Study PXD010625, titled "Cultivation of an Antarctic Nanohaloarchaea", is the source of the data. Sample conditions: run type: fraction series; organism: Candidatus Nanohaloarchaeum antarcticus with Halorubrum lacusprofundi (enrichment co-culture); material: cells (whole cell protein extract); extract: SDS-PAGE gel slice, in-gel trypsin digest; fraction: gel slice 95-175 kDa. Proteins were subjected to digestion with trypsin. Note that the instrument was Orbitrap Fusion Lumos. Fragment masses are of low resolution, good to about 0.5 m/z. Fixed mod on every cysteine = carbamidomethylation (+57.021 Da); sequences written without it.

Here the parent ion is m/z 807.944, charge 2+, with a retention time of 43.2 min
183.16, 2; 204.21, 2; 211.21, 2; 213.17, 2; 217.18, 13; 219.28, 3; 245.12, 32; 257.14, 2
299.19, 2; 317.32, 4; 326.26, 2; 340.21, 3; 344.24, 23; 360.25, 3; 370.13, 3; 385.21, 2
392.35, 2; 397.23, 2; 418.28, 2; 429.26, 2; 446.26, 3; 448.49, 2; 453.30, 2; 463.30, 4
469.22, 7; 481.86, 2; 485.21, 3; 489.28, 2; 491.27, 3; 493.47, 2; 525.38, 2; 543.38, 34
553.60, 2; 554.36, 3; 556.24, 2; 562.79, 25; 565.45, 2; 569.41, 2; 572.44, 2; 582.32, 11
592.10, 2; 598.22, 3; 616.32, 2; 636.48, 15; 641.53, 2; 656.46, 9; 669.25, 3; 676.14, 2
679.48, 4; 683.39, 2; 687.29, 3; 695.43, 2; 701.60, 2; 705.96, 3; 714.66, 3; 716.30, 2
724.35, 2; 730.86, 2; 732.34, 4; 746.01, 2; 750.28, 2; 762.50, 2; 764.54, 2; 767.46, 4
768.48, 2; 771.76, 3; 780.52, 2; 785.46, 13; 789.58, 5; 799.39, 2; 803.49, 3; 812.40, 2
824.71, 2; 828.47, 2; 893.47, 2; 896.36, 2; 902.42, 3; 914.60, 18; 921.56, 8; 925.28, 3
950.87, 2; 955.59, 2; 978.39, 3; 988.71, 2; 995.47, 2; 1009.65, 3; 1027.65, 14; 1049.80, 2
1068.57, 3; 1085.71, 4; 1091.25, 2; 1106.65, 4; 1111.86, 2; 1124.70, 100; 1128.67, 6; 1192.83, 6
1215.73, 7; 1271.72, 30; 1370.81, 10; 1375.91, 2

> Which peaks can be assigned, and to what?
204.21 y2 +GK | 317.32 y3 +L | 446.26 y4 +E | 543.38 y5 +P | 656.46 y6 +L | 785.46 y7 +E | 914.60 y8 +E | 1027.65 y9 +L | 1124.70 y10 +P | 562.79 y10^2 | 1271.72 y11 +F | 636.48 y11^2 | 1370.81 y12 +V | 245.12 b2 +ML | 344.24 b3 +V | 491.27 b4 +F | 701.60 b6 +PL | 299.19 y3-H2O | 429.26 y4-NH3 | 767.46 y7-H2O | 1009.65 y9-H2O | 1106.65 y10-H2O | 326.26 b3-H2O | 683.39 b6-H2O | 812.40 b7-H2O | 217.18 a2 | 463.30 a4

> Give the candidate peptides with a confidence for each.
MLVFPLEELPELGK
Reliability: high, 99%
Could also be: none found

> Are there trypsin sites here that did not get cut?
No site was missed.

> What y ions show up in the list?
y2, y3, y4, y5, y6, y7, y8, y9, y10, y11 and y12.

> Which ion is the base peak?
Ion y10 is the peak at m/z 1124.70: the last 10 residues (PLEELPELGK), charge 1+.